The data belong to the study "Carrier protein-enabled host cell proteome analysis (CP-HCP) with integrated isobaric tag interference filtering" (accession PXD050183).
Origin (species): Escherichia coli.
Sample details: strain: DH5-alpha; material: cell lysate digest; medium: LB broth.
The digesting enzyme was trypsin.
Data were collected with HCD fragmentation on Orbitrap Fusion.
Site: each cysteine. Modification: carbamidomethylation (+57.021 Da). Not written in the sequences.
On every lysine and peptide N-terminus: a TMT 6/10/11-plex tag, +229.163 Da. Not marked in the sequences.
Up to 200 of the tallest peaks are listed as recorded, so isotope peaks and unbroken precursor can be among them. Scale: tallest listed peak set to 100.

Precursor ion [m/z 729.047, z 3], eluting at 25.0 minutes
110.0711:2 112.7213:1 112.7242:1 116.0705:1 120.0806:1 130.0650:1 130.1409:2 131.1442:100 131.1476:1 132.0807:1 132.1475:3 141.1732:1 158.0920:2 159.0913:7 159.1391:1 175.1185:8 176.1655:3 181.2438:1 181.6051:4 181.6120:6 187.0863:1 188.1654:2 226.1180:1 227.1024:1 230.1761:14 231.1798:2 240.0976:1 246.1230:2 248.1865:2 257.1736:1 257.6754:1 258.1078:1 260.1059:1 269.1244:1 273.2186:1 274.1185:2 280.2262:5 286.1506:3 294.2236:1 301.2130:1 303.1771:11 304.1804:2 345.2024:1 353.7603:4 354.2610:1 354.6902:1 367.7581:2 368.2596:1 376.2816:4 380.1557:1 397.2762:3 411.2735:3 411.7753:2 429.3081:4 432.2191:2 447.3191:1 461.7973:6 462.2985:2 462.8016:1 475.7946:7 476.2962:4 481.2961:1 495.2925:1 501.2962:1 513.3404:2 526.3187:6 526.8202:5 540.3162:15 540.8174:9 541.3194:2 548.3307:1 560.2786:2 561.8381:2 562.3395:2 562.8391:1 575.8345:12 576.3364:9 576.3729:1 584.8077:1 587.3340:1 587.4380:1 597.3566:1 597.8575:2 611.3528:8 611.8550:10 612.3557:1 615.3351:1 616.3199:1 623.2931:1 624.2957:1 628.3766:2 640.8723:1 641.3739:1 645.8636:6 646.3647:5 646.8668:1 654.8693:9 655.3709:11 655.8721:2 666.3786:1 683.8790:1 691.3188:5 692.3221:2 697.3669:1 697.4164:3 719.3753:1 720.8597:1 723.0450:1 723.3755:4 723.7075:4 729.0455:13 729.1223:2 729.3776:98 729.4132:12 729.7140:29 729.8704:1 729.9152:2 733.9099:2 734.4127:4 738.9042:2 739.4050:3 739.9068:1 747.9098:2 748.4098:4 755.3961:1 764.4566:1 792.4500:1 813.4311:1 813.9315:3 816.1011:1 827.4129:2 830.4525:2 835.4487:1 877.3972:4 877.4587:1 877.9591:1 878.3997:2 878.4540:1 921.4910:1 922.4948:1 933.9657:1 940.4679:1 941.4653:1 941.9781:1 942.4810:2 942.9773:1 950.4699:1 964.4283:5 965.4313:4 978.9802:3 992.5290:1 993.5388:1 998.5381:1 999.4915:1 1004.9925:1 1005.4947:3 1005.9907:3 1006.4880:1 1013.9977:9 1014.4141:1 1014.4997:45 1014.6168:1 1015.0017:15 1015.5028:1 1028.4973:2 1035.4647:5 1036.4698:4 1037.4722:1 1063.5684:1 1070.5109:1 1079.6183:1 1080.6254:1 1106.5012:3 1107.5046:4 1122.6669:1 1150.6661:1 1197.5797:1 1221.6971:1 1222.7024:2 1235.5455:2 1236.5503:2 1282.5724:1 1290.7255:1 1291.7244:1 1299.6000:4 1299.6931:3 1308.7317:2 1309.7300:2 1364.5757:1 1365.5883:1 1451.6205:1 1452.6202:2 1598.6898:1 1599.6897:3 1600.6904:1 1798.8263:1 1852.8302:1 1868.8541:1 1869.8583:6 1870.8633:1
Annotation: 120.0806: immonium F, 130.1409: reporter, 131.1442: reporter, 131.1476: reporter, 132.1475: reporter isotope, 158.0920: y1-17, 159.0913: immonium W, 175.1185: y1, 286.1506: y2-17, 294.2236: b1(2+), 303.1771: y2, 304.1804: y2 isotope, 367.7581: b2(2+), 368.2596: b2(2+) isotope, 411.2735: b3(2+), 411.7753: b3(2+) isotope, 432.2191: y3, 475.7946: b4(2+), 476.2962: b4(2+) isotope, 540.3162: b5(2+), 540.8174: b5(2+) isotope, 541.3194: b5(2+) 2nd isotope, 560.2786: y4, 575.8345: b6(2+), 576.3364: b6(2+) isotope, 587.4380: b1, 611.3528: b7(2+), 611.8550: b7(2+) isotope, 612.3557: b7(2+) 2nd isotope, 645.8636: b8-18(2+), 646.3647: b8-18(2+) isotope, 646.8668: b8-18(2+) 2nd isotope, 654.8693: b8(2+), 655.3709: b8(2+) isotope, 655.8721: b8(2+) 2nd isotope, 691.3188: y5, 692.3221: y5 isotope, 723.0450: precursor-18(3+), 723.3755: precursor-17(3+), 723.7075: precursor-17(3+) isotope, 729.0455: precursor(3+), 738.9042: b9-18(2+), 739.4050: b9-17(2+), 739.9068: b9-17(2+) isotope, 747.9098: b9(2+), 813.4311: b10(2+), 877.3972: y6, 877.4587: b11(2+), 877.9591: b11(2+) isotope, 878.3997: y6 isotope, 878.4540: b11(2+) 2nd isotope, 964.4283: y7, 965.4313: y7 isotope, 1035.4647: y8, 1036.4698: y8 isotope, 1037.4722: y8 2nd isotope, 1079.6183: b5, 1080.6254: b5 isotope, 1106.5012: y9, 1150.6661: b6, 1221.6971: b7, 1235.5455: y10, 1236.5503: y10 isotope, 1290.7255: b8-18, 1308.7317: b8, 1309.7300: b8 isotope, 1364.5757: y11, 1365.5883: y11 isotope, 1451.6205: y12, 1598.6898: y13
Call: KFSEEAASWMQEQR - 0.99
PTMs: only the fixed ones | Calculated mass: 2184.1039 Da | Source protein: Chaperone SurA (surA, P0ABZ8) | Taxon: Escherichia coli